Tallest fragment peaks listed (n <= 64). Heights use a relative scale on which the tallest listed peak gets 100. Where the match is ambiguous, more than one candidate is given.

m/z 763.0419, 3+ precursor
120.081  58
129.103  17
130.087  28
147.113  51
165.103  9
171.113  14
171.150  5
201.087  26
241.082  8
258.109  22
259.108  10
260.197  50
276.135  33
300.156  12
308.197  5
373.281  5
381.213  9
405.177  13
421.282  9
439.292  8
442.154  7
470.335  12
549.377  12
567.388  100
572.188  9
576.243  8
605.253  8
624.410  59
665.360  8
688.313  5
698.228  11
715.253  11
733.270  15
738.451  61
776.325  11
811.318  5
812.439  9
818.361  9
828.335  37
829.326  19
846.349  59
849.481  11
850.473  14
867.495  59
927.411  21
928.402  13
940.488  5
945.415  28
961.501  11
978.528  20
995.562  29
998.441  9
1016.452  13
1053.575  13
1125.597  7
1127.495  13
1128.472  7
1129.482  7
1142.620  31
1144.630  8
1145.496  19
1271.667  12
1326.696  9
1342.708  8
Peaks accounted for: y5 = 567.388, y7 = 738.451, y8 = 867.495, b8 = 846.349, y6 = 624.410, Imm-F = 120.081, y1 = 147.113, y2 = 260.197, b8-H2O = 828.335, int(FQ) = 276.135, y10 = 1142.620, y9 = 995.562, y1-NH3 = 130.087, b9 = 945.415, int(AE) = 201.087, b2 = 258.109, b9-H2O = 927.411, y9-NH3 = 978.528, b11 = 1145.496, b8-NH3 = 829.326, y1-H2O = 129.103, b7 = 733.270, int(GI) = 171.113, y8-NH3 = 850.473, int(EFQ) = 405.177, b10 = 1016.452, b11-H2O = 1127.495, int(VAE) = 300.156, y11 = 1271.667, y4 = 470.335, b7-H2O = 715.253, y8-H2O = 849.481, b5-NH3 = 572.188, int(PPLL) = 421.282, b10-H2O = 998.441, b2-NH3 = 241.082, y12 = 1342.708, b11-NH3 iso1 = 1129.482, b11-NH3 = 1128.472, y10-NH3 = 1125.597, b4-H2O = 442.154, y3 = 373.281, int(PPL) = 308.197
Candidates, best first:
  QESDESGIVAEFQENGPPLLK, 0.99
Monoisotopic mass: 2286.1016 Da
Mass error: +1.0 ppm
Source protein: Transcriptional activator Myb (MYB, P10242)
Protein positions: 504-524
Species: Homo sapiens
Observed mass: 2286.104 Da

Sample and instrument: The sample analysed here came from Homo sapiens. The proteins had been digested by trypsin. Precursors were fragmented using HCD.